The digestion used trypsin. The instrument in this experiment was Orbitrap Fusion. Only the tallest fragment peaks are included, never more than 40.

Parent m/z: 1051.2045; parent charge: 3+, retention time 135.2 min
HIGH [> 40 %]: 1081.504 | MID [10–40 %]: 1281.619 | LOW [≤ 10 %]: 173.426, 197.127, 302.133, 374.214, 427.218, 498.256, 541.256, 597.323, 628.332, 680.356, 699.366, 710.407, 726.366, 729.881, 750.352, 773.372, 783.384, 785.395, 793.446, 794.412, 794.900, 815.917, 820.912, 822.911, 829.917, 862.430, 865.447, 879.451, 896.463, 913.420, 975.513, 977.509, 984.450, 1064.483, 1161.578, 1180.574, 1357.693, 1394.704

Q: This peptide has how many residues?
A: 29 residues.

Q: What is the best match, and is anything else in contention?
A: LKADAEAYLGEPVTEAVITVPAYFNDAQR
Confidence in the match: 0.99
Could also be: none close

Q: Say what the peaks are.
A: {"y3 +AQR": 374.214, "y6 +FND": 750.352, "y7 +Y": 913.420, "y8 +A": 984.450, "y9 +P": 1081.504, "y9++": 541.256, "y10 +V": 1180.574, "y11 +T": 1281.619, "y12 +I": 1394.704, "b6": 628.332, "b7 +A": 699.366, "b8 +Y": 862.430, "b9 +L": 975.513, "b11 +GE": 1161.578, "b13 +PV": 1357.693, "b14++ +T": 729.881, "b16++ +EA": 829.917, "b17++ +V": 879.451, "y9-NH3": 1064.483, "b15-H2O++": 785.395, "b16-H2O++": 820.912, "b19-H2O++": 977.509, "int(PV)": 197.127, "int(TEA)": 302.133, "int(EPVT)": 427.218, "int(PVTEA)": 498.256, "int(PVTEAV)": 597.323}

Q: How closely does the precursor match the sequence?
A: Compared with the calculated m/z (1051.2031), the error amounts to +1.4 ppm.

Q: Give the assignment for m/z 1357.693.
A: Ion b13 is the peak at m/z 1357.693: the first 13 residues (LKADAEAYLGEPV), charge 1+.

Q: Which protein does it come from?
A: Chaperone protein DnaK (dnaK, C0D4R5, [Clostridium] asparagiforme), residues 99 to 127.

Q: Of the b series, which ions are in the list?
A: b6, b7, b8, b9, b11, b13, b14, b16 and b17.